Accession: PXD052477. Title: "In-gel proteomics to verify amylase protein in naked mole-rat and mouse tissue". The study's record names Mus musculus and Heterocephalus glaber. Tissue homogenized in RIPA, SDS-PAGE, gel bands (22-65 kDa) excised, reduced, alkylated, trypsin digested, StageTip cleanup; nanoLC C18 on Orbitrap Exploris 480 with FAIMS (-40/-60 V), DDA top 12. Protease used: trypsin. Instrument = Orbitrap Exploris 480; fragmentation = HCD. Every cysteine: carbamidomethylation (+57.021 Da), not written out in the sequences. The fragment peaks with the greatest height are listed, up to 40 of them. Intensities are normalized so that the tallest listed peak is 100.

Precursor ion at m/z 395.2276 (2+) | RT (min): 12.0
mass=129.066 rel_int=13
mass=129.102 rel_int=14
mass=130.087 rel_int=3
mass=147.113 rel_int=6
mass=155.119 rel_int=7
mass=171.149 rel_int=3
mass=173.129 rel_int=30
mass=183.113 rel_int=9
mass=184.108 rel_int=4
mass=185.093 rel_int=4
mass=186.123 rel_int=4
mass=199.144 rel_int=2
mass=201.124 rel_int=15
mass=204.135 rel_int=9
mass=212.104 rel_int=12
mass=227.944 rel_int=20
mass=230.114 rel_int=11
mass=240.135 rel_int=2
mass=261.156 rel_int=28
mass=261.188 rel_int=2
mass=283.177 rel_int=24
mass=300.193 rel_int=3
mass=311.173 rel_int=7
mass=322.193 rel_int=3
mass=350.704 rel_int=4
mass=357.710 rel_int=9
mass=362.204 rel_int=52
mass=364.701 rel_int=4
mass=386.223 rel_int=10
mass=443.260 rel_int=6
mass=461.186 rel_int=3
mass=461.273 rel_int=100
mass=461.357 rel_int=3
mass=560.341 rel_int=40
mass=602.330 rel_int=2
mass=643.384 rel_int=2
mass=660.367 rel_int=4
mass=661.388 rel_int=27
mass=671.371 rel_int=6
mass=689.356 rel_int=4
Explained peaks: y1+ +K = 147.113; y2+ +G = 204.135; y3+ +G = 261.156; y4+ +T = 362.204; y5+ +V = 461.273; y6+ +V = 560.341; y7+ +T = 661.388; b2+ +GA = 129.066; b3+ +T = 230.114; y1-H2O+ = 129.102; y1-NH3+ = 130.087; y2-H2O+ = 186.123; y5-H2O+ = 443.260; y7-H2O+ = 643.384; y7-H2O++ = 322.193; y8-H2O++ = 357.710; b3-H2O+ = 212.104; b4-H2O+ = 311.173; p-H2O++ = 386.223; int. VV-CO = 171.149; int. TV-CO = 173.129; int. TV-H2O = 183.113; int. VV = 199.144; int. TV = 201.124; int. TVV = 300.193
Candidates: {"GATVVTGGK": "firm, 99%"}
Modifications: none
Explained intensity: 82%